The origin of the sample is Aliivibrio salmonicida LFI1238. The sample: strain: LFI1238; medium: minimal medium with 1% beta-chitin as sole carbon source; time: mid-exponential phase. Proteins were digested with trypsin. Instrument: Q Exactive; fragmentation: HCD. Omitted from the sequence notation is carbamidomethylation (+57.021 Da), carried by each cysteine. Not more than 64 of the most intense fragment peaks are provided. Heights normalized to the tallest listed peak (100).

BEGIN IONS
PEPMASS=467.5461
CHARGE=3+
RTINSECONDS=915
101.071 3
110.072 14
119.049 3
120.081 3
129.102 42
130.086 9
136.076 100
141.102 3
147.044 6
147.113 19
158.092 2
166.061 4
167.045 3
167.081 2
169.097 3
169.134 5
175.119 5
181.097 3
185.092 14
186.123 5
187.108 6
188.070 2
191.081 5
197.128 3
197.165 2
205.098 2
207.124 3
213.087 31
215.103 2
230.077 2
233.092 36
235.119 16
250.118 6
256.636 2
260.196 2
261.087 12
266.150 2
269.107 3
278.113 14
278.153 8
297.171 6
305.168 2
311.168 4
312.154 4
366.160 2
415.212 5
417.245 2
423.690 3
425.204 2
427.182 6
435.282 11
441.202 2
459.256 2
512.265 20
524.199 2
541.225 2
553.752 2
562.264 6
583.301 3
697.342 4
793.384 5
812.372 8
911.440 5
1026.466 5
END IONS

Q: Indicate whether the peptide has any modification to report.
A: Nope.

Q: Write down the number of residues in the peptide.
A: Peptide length = 12 residues.

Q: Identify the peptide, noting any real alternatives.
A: YNPDVDNAPHMK
Conf.: near certain, 99%

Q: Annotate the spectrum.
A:
110.072 → Imm-H
129.102 → y1-H2O
130.086 → y1-NH3
136.076 → Imm-Y
141.102 → AP-CO internal
147.113 → y1
169.097 → AP internal
185.092 → PD-CO internal
187.108 → DV-CO internal
207.124 → PH-CO internal
213.087 → PD internal
215.103 → DV internal
230.077 → DN internal
235.119 → PH internal
250.118 → a2
256.636 → y4²⁺
261.087 → b2-NH3
269.107 → HM internal
278.113 → b2
278.153 → y2
312.154 → PDV internal
366.160 → PHM internal
415.212 → y3
427.182 → PDVD internal
512.265 → y4
541.225 → PDVDN internal
553.752 → y10-NH3²⁺
562.264 → y10²⁺
583.301 → y5
697.342 → y6
812.372 → y7
911.440 → y8
1026.466 → y9